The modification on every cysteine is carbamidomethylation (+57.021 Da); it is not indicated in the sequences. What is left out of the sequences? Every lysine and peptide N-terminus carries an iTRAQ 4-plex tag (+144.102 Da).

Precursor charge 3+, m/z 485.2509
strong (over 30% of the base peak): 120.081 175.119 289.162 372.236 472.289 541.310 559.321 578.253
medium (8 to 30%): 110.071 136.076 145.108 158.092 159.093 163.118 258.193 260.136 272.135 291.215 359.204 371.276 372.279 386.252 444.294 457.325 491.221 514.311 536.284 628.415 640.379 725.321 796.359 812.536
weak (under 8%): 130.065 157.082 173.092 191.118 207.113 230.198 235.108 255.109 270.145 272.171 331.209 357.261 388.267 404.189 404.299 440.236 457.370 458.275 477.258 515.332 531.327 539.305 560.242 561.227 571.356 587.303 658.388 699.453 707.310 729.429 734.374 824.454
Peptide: DVLSVAFSSDNR (0.99)
PTMs: only the fixed ones; Share of listed intensity explained: 63%
Fragment matches: 175.119 is y1 +R, 289.162 is y2 +N, 404.189 is y3 +D, 491.221 is y4 +S, 578.253 is y5 +S, 725.321 is y6 +F, 796.359 is y7 +A, 260.136 is b1 +D, 359.204 is b2 +V, 472.289 is b3 +L, 559.321 is b4 +S, 658.388 is b5 +V, 729.429 is b6 +A, 158.092 is y1-NH3, 272.135 is y2-NH3, 560.242 is y5-H2O, 561.227 is y5-NH3, 707.310 is y6-H2O, 541.310 is b4-H2O, 640.379 is b5-H2O, 331.209 is a2, 444.294 is a3, 531.327 is a4, 207.113 is internal FS-CO, 235.108 is internal FS, 120.081 is F immonium, 145.108 is cleaved tag

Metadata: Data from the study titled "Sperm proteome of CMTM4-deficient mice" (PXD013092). Material from Mus musculus was analysed. Conditions of this sample: material: sperm; itraq mix: Cmtm4 knockout and wild type. Proteolysis: trypsin. The experiment used Q Exactive as its mass spectrometer.